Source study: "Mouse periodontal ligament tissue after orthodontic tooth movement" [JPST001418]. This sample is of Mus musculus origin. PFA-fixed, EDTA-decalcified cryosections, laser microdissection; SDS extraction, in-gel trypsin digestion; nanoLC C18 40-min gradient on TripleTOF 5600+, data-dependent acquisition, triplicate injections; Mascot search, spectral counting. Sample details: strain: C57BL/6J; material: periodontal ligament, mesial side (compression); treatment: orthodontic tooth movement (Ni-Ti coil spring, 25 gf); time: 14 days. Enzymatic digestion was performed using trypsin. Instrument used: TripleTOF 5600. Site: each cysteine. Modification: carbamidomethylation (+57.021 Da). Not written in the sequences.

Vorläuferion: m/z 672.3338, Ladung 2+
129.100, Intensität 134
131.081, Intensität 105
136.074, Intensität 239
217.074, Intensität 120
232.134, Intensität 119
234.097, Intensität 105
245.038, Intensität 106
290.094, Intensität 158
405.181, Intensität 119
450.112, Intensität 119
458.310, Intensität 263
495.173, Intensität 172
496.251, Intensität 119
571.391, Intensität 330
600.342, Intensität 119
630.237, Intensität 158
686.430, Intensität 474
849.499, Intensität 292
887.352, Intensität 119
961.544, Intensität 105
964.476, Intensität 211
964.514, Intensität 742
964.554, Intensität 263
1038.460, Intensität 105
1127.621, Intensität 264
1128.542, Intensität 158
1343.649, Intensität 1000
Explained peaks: y4 at 458.310, y5 +I at 571.391, y6 +D at 686.430, y7 +Y at 849.499, y8 +D at 964.514, b4 at 495.173, b9-18 at 1038.460, parent at 1343.649, Imm-Y at 136.074
Call: DTYDYDIAVLR 0.99
Calculated mass: 1342.6405 Da | Mass error: +9.3 ppm | Share of listed intensity explained: 58% | Bond coverage: 5 of 10 | Taxon: Mus musculus | Residues the ladder does not order: D1-Y3, A8-R11